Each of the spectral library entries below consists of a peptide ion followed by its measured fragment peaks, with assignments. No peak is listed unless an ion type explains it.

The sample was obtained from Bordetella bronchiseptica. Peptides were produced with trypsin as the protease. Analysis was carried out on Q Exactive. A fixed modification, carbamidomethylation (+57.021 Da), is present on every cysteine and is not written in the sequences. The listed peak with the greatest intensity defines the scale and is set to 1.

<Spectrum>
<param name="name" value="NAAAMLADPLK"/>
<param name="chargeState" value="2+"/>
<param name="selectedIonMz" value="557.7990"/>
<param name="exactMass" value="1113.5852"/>
<masses>104.053 115.087 129.102 130.086 143.081 147.113 158.092 169.060 183.149 186.087 203.084 211.144 229.128 239.114 240.098 257.124 260.197 300.156 311.134 328.161 339.238 357.249 454.267 472.275 543.313 656.395 787.437 858.477 929.510</masses>
<heights>0.12 0.07 0.25 0.09 0.08 0.33 0.83 0.14 0.18 0.83 0.07 0.16 0.08 0.06 0.15 0.44 0.12 0.06 0.06 0.11 0.06 1.00 0.07 0.14 0.15 0.20 0.18 0.23 0.22</heights>
<label>"imm(M)" "internal AA-CO" "y1-H2O" "y1-NH3" "internal AA" "y1" "a2" "b2-NH3" "internal PL-CO" "b2" "internal AM" "internal PL" "a3" "b3-H2O" "b3-NH3" "b3" "y2" "internal LAD" "b4-NH3" "b4" "y3-H2O" "y3" "y4-H2O" "y4" "y5" "y6" "y7" "y8" "y9"</label>
</Spectrum>
Probability correct: 99%

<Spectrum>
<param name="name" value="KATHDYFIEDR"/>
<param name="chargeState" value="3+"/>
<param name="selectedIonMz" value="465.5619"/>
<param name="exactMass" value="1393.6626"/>
<masses>102.056 110.072 112.088 120.081 136.076 158.092 175.119 253.093 268.627 290.147 419.189 425.176 532.271 536.249 553.270 679.342</masses>
<heights>0.11 0.74 0.11 0.64 1.00 0.14 0.76 0.12 0.08 0.26 0.23 0.08 0.22 0.08 0.09 0.18</heights>
<label>"imm(E)" "imm(H)" "imm(R-NH3)" "imm(F)" "imm(Y)" "y1-NH3" "y1" "internal HD" "b5-NH3++" "y2" "y3" "internal ATHD" "y4" "b5-NH3" "b5" "y5"</label>
</Spectrum>
Probability correct: 99%